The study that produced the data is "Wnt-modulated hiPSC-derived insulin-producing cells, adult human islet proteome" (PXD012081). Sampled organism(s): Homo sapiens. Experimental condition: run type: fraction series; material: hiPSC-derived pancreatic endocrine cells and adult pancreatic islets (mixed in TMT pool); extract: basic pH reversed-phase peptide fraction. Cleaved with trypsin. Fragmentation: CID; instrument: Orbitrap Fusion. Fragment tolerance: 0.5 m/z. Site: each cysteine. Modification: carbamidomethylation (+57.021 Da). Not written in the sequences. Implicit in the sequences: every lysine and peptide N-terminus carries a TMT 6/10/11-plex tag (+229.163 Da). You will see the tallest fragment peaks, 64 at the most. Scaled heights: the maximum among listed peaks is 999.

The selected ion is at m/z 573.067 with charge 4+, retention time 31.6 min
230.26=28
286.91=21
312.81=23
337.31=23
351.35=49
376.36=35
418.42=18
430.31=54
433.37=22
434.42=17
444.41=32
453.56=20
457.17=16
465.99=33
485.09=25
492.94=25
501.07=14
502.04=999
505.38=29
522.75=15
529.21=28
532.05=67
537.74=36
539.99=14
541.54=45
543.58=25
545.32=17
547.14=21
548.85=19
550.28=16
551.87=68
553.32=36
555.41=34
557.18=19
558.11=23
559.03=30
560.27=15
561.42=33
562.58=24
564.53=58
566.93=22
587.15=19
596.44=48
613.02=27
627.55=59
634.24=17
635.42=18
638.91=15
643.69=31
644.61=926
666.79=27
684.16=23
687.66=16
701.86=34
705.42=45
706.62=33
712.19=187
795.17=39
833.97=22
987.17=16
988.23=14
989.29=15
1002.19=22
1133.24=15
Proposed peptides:
#1 RGEEWDPQKAEEK (0.99)
Modifications: only the fixed ones
Chemical formula: C92[13C]12H164N23[15N]3O31
Calculated monoisotopic mass: 2288.2369 Da
Share of listed intensity explained: 55%
Cleavages seen: 5 of 12
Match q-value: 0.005
From protein: Sperm-associated antigen 7 (SPAG7, O75391)
Organism: Homo sapiens
Observed mass: 2288.239 Da
Order not fixed by the main ion series: R1-E4, W5-D6, P7-K9, A10-E11
Fragment matches: y1 at 376.36, y2 at 505.38, y4 at 705.42, y7^2 at 644.61, y9^2 at 795.17, b6^2 at 502.04, b3-NH3 at 555.41